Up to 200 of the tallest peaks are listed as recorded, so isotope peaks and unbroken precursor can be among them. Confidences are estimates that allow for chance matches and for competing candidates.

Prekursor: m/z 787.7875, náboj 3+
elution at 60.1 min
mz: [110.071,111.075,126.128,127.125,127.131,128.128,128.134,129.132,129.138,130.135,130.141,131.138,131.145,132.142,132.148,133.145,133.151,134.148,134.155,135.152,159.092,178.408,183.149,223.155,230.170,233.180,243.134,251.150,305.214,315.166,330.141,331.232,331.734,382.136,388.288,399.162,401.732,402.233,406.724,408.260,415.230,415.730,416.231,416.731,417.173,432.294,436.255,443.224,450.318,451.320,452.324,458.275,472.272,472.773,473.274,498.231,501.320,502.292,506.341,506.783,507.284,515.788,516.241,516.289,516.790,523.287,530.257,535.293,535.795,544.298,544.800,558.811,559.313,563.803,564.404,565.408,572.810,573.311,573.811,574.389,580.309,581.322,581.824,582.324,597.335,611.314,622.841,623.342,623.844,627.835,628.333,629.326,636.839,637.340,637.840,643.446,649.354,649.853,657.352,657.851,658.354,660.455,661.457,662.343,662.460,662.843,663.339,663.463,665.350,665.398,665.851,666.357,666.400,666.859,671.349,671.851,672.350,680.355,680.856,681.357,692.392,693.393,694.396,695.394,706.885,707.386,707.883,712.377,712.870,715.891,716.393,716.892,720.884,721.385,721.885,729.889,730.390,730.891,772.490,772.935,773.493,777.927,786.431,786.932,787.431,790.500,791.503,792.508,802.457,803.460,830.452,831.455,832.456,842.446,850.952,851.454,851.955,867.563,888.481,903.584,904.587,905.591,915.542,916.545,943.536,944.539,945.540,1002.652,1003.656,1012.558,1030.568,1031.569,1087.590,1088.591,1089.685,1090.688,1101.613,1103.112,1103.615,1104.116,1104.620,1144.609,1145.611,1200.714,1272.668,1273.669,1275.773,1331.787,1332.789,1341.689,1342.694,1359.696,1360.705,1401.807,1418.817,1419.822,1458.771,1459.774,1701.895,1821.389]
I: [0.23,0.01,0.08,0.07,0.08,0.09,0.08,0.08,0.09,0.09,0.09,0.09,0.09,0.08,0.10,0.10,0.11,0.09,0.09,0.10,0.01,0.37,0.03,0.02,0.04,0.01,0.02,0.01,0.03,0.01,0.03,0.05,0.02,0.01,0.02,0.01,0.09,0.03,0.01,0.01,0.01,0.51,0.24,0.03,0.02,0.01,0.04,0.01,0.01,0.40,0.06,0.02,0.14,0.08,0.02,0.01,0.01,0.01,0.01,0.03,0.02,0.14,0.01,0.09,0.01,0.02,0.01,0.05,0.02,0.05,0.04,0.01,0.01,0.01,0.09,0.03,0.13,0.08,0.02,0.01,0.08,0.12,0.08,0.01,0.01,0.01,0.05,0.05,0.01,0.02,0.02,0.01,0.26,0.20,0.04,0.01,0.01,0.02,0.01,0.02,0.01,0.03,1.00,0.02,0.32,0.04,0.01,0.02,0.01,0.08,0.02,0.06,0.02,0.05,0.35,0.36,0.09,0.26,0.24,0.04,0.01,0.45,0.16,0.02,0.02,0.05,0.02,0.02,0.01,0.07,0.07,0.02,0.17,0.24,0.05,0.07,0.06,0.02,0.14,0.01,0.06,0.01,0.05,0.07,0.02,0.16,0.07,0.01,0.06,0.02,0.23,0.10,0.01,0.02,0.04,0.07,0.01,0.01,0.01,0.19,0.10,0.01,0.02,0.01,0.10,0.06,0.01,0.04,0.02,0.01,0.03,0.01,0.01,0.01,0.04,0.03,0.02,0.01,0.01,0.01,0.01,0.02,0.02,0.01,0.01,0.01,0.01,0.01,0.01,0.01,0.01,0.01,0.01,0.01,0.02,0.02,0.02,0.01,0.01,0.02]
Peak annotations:
imm. H	110.071
imm. H isotope	111.075
reporter	126.128
reporter	127.125
reporter	127.131
reporter	128.128
reporter	128.134
reporter	129.132
reporter	129.138
reporter	130.135
reporter	130.141
reporter	131.138
reporter	131.145
reporter	132.142
reporter	132.148
reporter	133.145
reporter	133.151
reporter	134.148
reporter	134.155
reporter	135.152
internal-LH-CO	223.155
internal-LE	243.134
internal-LH	251.150
tag ion	305.214
internal-QSV	315.166
internal-SGGQ	330.141
y3++	331.232
y3++ isotope	331.734
b5-H2O++	406.724
a1+	408.260
b5++	415.730
b5++ isotope	416.231
b5++ 2nd isotope	416.731
b1+	436.255
y1+	451.320
y1+ isotope	452.324
b6++	472.272
b6++ isotope	472.773
b6++ 2nd isotope	473.274
b7-H2O++	506.783
b7-H2O++ isotope	507.284
b7++	515.788
b7++ isotope	516.289
b7++ 2nd isotope	516.790
b2+	523.287
b8-H2O++	535.293
b8-H2O++ isotope	535.795
b8++	544.298
b8++ isotope	544.800
b9-H2O++	563.803
y2+	564.404
y2+ isotope	565.408
b9++	572.810
b9++ isotope	573.311
b9++ 2nd isotope	573.811
b3+	580.309
b10-H2O++	627.835
b10-H2O++ isotope	628.333
b10++	636.839
b10++ isotope	637.340
b10++ 2nd isotope	637.840
y3-H2O+	643.446
y3+	661.457
y3+ isotope	662.460
y3+ 2nd isotope	663.463
a4+	665.398
a4+ isotope	666.400
b11-H2O++	671.349
b11-H2O++ isotope	671.851
b11-H2O++ 2nd isotope	672.350
b11++	680.355
b11++ isotope	680.856
b11++ 2nd isotope	681.357
b4+	693.393
b4+ isotope	694.396
b4+ 2nd isotope	695.394
b12-H2O++	720.884
b12-H2O++ isotope	721.385
b12-H2O++ 2nd isotope	721.885
b12++	729.889
b12++ isotope	730.390
b12++ 2nd isotope	730.891
y4-H2O+	772.490
y4-H2O+ isotope	773.493
y4+	790.500
y4+ isotope	791.503
y4+ 2nd isotope	792.508
a5+	802.457
a5+ isotope	803.460
b5+	830.452
b5+ isotope	831.455
b5+ 2nd isotope	832.456
b14-NH3++	842.446
b14++	850.952
b14++ isotope	851.454
b14++ 2nd isotope	851.955
y5+	903.584
y5+ isotope	904.587
y5+ 2nd isotope	905.591
a6+	915.542
a6+ isotope	916.545
b6+	943.536
b6+ isotope	944.539
b6+ 2nd isotope	945.540
y6+	1002.652
y6+ isotope	1003.656
b7-H2O+	1012.558
b7+	1030.568
b7+ isotope	1031.569
b8+	1087.590
b8+ isotope	1088.591
y7+	1089.685
y7+ isotope	1090.688
b9+	1144.609
b9+ isotope	1145.611
y8-NH3+	1200.714
b10+	1272.668
b10+ isotope	1273.669
y10+	1331.787
y10+ isotope	1332.789
b11-H2O+	1341.689
b11-H2O+ isotope	1342.694
b11+	1359.696
b11+ isotope	1360.705
y11+	1418.817
y11+ isotope	1419.822
b12+	1458.771
b12+ isotope	1459.774
Possible sequences:
- (tmtpro)-MSGLHISGGQSVLEPIK(tmtpro) | 99%
PTMs: a TMTpro tag on the N-terminus and a TMTpro tag on K17
Formula: C92[13C]14H179N23[15N]4O30S
Monoisotopic mass: 2360.3383 Da
Mass error: +1.0 ppm
Share of listed intensity explained: 84%
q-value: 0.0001
Taxon: Homo sapiens
Neutral mass: 2360.341 Da
Order not fixed by the main ion series: none

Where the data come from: The analysed material came from Homo sapiens. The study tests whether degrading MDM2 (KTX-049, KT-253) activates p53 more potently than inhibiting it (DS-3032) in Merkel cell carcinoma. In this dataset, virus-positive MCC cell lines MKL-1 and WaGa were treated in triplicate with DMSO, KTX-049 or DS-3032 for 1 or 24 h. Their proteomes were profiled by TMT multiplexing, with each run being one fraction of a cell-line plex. Peptides were generated by digestion with trypsin. Instrument: Orbitrap Fusion Lumos; fragmentation: HCD.